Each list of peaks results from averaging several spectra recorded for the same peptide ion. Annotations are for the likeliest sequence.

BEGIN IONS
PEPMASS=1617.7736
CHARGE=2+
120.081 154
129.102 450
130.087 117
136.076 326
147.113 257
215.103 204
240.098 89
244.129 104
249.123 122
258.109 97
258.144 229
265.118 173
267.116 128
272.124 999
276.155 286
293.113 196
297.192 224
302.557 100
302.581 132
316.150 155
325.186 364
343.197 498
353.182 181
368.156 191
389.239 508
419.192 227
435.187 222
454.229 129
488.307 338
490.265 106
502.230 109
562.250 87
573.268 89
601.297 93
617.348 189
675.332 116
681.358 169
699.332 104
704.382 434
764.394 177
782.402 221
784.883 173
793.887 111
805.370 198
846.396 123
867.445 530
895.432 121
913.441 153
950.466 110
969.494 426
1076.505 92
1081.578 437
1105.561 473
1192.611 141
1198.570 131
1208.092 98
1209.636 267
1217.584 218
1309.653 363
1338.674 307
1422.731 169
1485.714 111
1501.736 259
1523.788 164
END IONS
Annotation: y(1) +K 147.113; y(2) +E 276.155; y(3) +L 389.239; y(4) +V 488.307; y(5) +E 617.348; y(6) +S 704.382; y(7) +Y 867.445; y(9) +LT 1081.578; y(10) +Q 1209.636; y(11) +E 1338.674; y(12) +Y 1501.736; b(2) +VD 215.103; b(3) +G 272.124; b(8) 805.370; b(15) 1485.714; b(16)++ +T 793.887; y(1)-H2O 129.102; y(1)-NH3 130.087; y(2)-H2O 258.144; y(10)-NH3 1192.611; b(4)-H2O 353.182; b(6)-H2O 601.297; b(12)-H2O 1198.570; b(14)-NH3++ 699.332; b(16)-H2O++ 784.883; a(3) 244.129; internal-EQ-H2O 240.098; internal-FT 249.123; internal-EQ 258.109; internal-TY 265.118; internal-YE 293.113; internal-PAK 297.192; internal-SEV 316.150; internal-QLT-H2O 325.186; internal-QLT 343.197; internal-DGVF 419.192; internal-FTAD 435.187; F immonium 120.081; Y immonium 136.076
Call: VDGVFTADPAKDPTATM[Oxidation]YEQLTYSEVLEK 98%
PTMs: oxidation on M17; Bonds covered: 16 of 28; Source protein: Uridylate kinase (pyrH, P0A7E9); Stretches of unproven order: V1-D2, V4-D8, P9-A15, L21-T22

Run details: Source organism: Escherichia coli. The fragmentation method was HCD.